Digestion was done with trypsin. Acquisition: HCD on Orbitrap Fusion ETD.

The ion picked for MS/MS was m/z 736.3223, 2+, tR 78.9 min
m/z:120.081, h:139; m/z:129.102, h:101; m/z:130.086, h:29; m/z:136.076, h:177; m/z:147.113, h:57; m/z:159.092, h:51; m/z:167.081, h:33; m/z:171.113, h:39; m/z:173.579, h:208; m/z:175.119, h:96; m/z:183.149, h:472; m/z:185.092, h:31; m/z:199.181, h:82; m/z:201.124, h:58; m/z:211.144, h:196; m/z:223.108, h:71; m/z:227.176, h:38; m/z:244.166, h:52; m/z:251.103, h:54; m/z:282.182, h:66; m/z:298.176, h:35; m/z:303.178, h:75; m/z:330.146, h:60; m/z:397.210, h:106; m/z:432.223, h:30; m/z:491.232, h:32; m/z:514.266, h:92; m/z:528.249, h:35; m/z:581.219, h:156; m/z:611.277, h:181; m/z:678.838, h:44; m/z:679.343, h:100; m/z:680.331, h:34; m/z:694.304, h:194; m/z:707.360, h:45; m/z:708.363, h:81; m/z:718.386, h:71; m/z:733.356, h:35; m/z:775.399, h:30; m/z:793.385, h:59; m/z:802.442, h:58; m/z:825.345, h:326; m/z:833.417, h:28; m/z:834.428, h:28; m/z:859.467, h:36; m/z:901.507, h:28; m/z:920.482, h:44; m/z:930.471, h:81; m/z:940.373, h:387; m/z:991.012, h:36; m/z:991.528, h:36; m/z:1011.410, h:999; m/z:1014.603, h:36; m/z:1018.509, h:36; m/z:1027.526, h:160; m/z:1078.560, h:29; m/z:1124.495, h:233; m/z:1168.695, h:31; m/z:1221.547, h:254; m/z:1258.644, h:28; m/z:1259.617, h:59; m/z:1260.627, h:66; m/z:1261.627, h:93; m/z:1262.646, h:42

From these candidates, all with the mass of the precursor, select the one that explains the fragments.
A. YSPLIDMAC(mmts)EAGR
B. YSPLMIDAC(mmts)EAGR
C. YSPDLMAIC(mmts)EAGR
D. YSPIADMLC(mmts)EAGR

(D)

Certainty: 99%
Peak assignments: 136.076 Y immonium | 167.081 int SP-H2O | 175.119 y1 | 183.149 int PI-CO | 185.092 int SP | 211.144 int PI | 223.108 a2 | 251.103 b2 | 282.182 int PIA | 298.176 int SPI | 303.178 y3 | 330.146 b3-H2O | 397.210 int PIAD | 432.223 y4 | 514.266 b5-H2O | 528.249 int PIADM | 581.219 y5 | 611.277 y11++ | 694.304 y6 | 825.345 y7 | 940.373 y8 | 1011.410 y9 | 1124.495 y10 | 1221.547 y11